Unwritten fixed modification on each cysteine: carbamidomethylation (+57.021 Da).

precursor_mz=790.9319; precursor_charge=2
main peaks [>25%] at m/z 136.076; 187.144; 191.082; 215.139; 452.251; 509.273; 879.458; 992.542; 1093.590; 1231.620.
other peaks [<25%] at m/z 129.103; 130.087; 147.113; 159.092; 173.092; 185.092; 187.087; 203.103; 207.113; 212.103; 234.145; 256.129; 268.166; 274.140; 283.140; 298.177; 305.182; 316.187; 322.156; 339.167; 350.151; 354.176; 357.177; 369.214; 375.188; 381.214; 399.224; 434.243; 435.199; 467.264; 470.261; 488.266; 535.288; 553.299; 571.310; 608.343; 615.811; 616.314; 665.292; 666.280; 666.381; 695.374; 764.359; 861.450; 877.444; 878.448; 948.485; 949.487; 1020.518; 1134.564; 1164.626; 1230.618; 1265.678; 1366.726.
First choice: TLTTATISPSVGFASK
Conf.: very high, 99%
Modified residues: none
Chemical formula: C70H117N17O24
Theoretical neutral mass: 1579.8457 Da
Explained intensity: 60%
Organism: Photorhabdus laumondii
Order not shown by the fragments: T1-L2, S8-P9
Identified fragments: 129.103 y1-H2O, 130.087 y1-NH3, 147.113 y1, 173.092 internal-TA, 185.092 internal-SP, 187.144 a2, 203.103 internal-TT, 215.139 b2, 234.145 y2, 256.129 internal-TTA-H2O, 274.140 internal-TTA, 298.177 b3-H2O, 305.182 y3, 316.187 b3, 375.188 internal-TTAT, 399.224 b4-H2O, 434.243 y4-H2O, 452.251 y4, 470.261 b5-H2O, 509.273 y5, 571.310 b6-H2O, 608.343 y6, 695.374 y7, 861.450 y9-H2O, 879.458 y9, 992.542 y10, 1093.590 y11, 1164.626 y12, 1265.678 y13, 1366.726 y14
Likely interfering peptide: YWPNAALVTECQK/2 at m/z 790.38, with 350.151 b2, 435.199 y3, 665.292 y5, 764.359 y6, 877.444 y7, 948.485 y8, 1230.618 y11

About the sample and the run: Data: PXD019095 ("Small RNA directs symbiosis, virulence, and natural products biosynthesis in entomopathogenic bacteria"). Source species: Photorhabdus laumondii. Proteins were proteolysed with trypsin. Instrument | Q Exactive.